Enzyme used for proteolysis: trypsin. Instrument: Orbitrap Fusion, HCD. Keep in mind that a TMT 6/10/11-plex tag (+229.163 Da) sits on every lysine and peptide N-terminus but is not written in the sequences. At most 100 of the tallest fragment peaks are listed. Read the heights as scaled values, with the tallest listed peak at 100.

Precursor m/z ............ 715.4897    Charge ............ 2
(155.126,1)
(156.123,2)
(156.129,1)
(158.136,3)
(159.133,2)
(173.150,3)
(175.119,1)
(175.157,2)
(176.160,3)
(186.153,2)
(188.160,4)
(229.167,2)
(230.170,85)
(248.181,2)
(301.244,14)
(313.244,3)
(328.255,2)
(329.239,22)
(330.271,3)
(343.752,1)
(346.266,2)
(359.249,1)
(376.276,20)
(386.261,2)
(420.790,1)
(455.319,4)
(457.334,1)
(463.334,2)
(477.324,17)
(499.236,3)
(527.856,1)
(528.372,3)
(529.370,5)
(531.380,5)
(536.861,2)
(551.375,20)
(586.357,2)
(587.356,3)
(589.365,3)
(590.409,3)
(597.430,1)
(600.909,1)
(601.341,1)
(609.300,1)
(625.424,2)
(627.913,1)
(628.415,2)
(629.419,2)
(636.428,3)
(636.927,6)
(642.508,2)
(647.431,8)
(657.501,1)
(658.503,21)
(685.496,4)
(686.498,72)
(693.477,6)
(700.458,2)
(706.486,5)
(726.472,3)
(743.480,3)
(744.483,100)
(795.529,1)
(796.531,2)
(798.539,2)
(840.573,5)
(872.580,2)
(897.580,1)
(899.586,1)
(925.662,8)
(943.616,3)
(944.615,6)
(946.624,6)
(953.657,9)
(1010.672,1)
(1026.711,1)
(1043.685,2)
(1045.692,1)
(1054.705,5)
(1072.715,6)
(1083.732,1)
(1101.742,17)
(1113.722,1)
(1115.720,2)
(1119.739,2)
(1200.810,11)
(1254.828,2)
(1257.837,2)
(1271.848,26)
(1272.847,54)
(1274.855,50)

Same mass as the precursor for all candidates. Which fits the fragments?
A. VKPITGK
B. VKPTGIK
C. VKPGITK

Option C: VKPGITK.

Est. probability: 0.99
Marked peaks:
230.170: whole tag
301.244: a1
329.239: b1
359.249: y1-NH3
376.276: y1
420.790: b4++
455.319: KP internal
477.324: y2
527.856: b6++
551.375: y6++
590.409: y3
625.424: KPGI internal
629.419: y4-H2O
647.431: y4
658.503: a2
686.498: b2
706.486: parent-H2O++
726.472: y5-H2O
744.483: y5
840.573: b4
925.662: a5
953.657: b5
1026.711: a6
1054.705: b6
1083.732: y6-H2O
1101.742: y6